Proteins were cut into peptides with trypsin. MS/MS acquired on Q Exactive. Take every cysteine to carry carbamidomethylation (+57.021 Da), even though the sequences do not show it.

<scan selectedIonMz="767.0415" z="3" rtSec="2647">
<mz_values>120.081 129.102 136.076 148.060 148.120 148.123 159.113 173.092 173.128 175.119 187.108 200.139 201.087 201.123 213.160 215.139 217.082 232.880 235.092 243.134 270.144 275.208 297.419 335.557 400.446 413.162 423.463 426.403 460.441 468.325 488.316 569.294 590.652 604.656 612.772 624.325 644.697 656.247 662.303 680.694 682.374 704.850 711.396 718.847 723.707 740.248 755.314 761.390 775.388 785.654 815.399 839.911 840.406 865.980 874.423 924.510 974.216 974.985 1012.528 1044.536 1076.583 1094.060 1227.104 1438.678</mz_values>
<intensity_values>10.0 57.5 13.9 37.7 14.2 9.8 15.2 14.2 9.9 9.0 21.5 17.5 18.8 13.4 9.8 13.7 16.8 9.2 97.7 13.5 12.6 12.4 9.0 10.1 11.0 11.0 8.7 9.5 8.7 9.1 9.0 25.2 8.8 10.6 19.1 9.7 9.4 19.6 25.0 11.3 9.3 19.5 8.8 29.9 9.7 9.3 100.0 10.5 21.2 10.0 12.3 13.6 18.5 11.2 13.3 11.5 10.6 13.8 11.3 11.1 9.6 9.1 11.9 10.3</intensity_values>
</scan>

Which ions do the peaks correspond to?
y1+ = 148.060 | internal-SV-CO = 159.113 | internal-VT-CO = 173.128 | internal-SV = 187.108 | internal-VT = 201.123 | internal-VI = 213.160 | internal-IE-CO = 215.139 | y2-H2O+ = 217.082 | y2+ = 235.092 | internal-IE = 243.134 | b4+ = 413.162 | internal-PKEDV = 569.294 | b11++ = 612.772 | b6+ = 656.247 | b12++ = 662.303 | internal-PKEDVI = 682.374 | b13++ = 718.847 | b7+ = 755.314 | b14++ = 775.388 | b15++ = 839.911 | b15++ isotope = 840.406 | b16-H2O++ = 874.423

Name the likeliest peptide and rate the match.
SGMHQDVPKEDVIIESVTVSE [0.99]

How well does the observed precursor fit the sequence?
Calculated m/z 767.0423 implies an error of -1.0 ppm.

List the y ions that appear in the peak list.
y1 and y2.

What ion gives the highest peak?
Identity of m/z 755.314: b7+ - the first 7 residues (SGMHQDV), charge 1+.